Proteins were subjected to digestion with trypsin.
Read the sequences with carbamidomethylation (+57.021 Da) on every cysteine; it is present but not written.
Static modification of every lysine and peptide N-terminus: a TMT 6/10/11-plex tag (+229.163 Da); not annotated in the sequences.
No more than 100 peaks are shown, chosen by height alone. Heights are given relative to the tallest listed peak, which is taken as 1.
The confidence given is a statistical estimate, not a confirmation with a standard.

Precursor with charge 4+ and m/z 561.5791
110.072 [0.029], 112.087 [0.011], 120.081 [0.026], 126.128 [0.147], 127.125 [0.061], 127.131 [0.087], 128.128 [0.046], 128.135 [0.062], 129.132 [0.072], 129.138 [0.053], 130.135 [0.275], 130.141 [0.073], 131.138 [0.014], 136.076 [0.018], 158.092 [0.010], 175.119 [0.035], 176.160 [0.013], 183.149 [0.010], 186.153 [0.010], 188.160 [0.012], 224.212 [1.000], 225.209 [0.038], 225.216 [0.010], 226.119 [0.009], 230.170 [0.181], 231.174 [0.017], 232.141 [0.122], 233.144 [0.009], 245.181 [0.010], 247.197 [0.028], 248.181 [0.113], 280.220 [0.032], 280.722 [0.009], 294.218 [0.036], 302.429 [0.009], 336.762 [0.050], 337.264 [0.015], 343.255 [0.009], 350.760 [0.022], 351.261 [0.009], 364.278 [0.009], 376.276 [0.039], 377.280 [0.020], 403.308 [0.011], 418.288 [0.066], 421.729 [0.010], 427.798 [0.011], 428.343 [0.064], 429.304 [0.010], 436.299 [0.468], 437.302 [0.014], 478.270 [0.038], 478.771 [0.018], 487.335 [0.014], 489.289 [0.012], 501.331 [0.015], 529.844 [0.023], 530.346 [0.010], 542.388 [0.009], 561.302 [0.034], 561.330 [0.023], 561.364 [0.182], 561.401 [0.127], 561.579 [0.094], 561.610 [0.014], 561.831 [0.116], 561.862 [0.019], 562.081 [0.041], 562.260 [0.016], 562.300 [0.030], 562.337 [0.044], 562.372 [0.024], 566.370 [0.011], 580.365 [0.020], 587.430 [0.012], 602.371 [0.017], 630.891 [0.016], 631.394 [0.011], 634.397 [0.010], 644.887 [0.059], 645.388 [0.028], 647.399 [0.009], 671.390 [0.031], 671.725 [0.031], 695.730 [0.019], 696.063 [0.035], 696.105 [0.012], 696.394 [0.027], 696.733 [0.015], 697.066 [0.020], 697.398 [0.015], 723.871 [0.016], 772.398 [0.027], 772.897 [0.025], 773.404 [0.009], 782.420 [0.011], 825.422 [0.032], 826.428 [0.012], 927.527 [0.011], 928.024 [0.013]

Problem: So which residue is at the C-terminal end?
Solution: Arginine (R)

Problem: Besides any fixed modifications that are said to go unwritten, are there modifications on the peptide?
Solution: No, none.

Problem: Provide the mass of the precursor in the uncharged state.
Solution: By the relation M = (m/z − 1.00728) × 4, M is 2242.287 Da.

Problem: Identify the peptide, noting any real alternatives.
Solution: KLPGFGTEIPLREDGR, firm

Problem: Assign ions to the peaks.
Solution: 175.119 (y1); 232.141 (y2); 421.729 (y7 2+); 478.270 (y8 2+); 723.871 (y13 2+); 772.398 (y14 2+); 587.430 (b1); 294.218 (b1 2+); 350.760 (b2 2+); 427.798 (b4 2+); 501.331 (b5 2+); 529.844 (b6 2+); 580.365 (b7 2+); 644.887 (b8 2+); 671.390 (b14 3+); 158.092 (y1-NH3); 825.422 (y7-NH3); 561.579 (parent 4+); 112.087 (immonium R-NH3); 120.081 (immonium F); 230.170 (intact tag); 126.128 (tag reporter); 127.125 (tag reporter); 127.131 (tag reporter); 128.128 (tag reporter); 128.135 (tag reporter); 129.132 (tag reporter); 129.138 (tag reporter); 130.135 (tag reporter); 130.141 (tag reporter); 131.138 (tag reporter); 231.174 (intact tag isotope); 233.144 (y2 isotope); 351.261 (b2 2+ isotope); 478.771 (y8 2+ isotope); 530.346 (b6 2+ isotope); 561.831 (parent 4+ isotope); 562.081 (parent 4+ 2nd isotope); 562.337 (parent 4+ 3rd isotope); 645.388 (b8 2+ isotope); 671.725 (b14 3+ isotope); 772.897 (y14 2+ isotope); 773.404 (y14 2+ 2nd isotope); 826.428 (y7-NH3 isotope)

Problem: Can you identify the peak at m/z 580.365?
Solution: The signal at m/z 580.365 is annotated b7 2+: the first 7 residues (KLPGFGT), charge 2+.

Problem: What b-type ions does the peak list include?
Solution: b1, b2, b4, b5, b6, b7, b8 and b14.